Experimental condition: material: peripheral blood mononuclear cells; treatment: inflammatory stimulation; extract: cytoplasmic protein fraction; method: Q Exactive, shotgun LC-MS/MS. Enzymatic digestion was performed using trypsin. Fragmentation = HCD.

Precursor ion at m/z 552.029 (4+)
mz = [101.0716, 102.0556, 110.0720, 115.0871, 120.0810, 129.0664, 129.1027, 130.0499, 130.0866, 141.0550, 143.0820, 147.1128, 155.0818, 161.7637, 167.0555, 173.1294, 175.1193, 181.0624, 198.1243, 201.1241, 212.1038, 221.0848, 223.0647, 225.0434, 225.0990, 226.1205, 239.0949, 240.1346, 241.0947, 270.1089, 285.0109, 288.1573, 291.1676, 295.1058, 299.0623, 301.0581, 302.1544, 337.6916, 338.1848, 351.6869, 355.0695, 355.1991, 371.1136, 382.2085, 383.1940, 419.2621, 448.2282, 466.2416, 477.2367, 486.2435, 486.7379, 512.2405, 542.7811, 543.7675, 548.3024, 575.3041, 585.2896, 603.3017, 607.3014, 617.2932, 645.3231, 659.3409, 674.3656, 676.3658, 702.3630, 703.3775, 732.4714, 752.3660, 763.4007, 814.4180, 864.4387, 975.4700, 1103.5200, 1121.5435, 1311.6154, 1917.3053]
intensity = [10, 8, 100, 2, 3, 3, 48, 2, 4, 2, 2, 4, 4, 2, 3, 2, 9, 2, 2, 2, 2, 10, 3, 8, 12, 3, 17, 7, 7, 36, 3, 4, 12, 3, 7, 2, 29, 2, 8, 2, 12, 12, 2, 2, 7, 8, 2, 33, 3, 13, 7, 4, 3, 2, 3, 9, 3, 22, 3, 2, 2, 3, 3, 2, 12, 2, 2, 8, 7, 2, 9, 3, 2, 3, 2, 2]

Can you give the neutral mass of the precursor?
A neutral mass of 2204.087 Da follows from (m/z − 1.00728) × 4.

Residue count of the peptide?
Length: 20 residues.

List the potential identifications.
  HSIQHVPGDIEQTSQEKGSK	near certain

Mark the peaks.
| m/z | ion |
|---|---|
| 147.1128 | y1 |
| 291.1676 | y3 |
| 419.2621 | y4 |
| 548.3024 | y5 |
| 676.3658 | y6 |
| 763.4007 | y7 |
| 864.4387 | y8 |
| 1121.5435 | y10 |
| 752.3660 | y14(2+) |
| 225.0990 | b2 |
| 338.1848 | b3 |
| 466.2416 | b4 |
| 603.3017 | b5 |
| 302.1544 | b5(2+) |
| 702.3630 | b6 |
| 351.6869 | b6(2+) |
| 486.2435 | b9(2+) |
| 542.7811 | b10(2+) |
| 607.3014 | b11(2+) |
| 129.1027 | y1-18 |
| 130.0866 | y1-17 |
| 659.3409 | y6-17 |
| 975.4700 | y9-17 |
| 1103.5200 | y10-18 |
| 448.2282 | b4-18 |
| 585.2896 | b5-18 |
| 477.2367 | b9-18(2+) |
| 575.3041 | a5 |
| 155.0818 | internal-PG |
| 173.1294 | internal-SI-28 |
| 201.1241 | internal-SI |
| 270.1089 | internal-PGD |
| 383.1940 | internal-PGDI |
| 101.0716 | imm(Q) |
| 102.0556 | imm(E) |
| 110.0720 | imm(H) |

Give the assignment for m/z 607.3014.
You are looking at b11(2+) at m/z 607.3014, which corresponds to the first 11 residues (HSIQHVPGDIE), charge 2+.

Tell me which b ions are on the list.
b2, b3, b4, b5, b6, b9, b10 and b11.